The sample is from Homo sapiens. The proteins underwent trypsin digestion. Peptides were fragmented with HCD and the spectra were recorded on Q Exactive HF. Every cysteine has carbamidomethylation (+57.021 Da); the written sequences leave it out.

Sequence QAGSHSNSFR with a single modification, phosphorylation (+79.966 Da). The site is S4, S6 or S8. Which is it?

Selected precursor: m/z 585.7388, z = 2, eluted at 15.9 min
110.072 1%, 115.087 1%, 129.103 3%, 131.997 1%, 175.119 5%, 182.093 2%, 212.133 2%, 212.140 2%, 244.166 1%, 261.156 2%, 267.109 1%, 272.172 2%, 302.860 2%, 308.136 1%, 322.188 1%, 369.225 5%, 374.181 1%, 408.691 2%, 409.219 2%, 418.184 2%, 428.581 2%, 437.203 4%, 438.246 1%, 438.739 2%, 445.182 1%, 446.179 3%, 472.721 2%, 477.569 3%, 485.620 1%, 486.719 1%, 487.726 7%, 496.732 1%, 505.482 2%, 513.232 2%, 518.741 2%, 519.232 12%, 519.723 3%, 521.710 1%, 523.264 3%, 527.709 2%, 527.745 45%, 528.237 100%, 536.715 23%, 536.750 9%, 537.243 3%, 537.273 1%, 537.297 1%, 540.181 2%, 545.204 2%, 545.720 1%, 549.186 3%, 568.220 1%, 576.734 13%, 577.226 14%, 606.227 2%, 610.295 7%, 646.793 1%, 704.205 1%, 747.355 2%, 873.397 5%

For y6²⁺ at 374.181, y5 at 610.295 and y6 at 747.355, S4 gives a match and placement on S6 gives none. On the basis of y4 at 523.264, y5 at 610.295 and y6 at 747.355, the site that fits is S4, not S8. It sits on S4: QAGS[Phospho]HSNSFR.

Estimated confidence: 0.99
Fragment assignments:
110.07 Imm-H
175.12 y1
182.09 b2-H2O
322.19 y2
374.18 y6²⁺
408.69 y7-H3PO4²⁺
409.22 y3
437.20 y8-H3PO4²⁺
472.72 y9-H3PO4²⁺
521.71 y9²⁺
523.26 y4
536.75 precursor-H3PO4²⁺
576.73 precursor-H2O²⁺
577.23 precursor-NH3²⁺
610.30 y5
747.36 y6
873.40 y8-H3PO4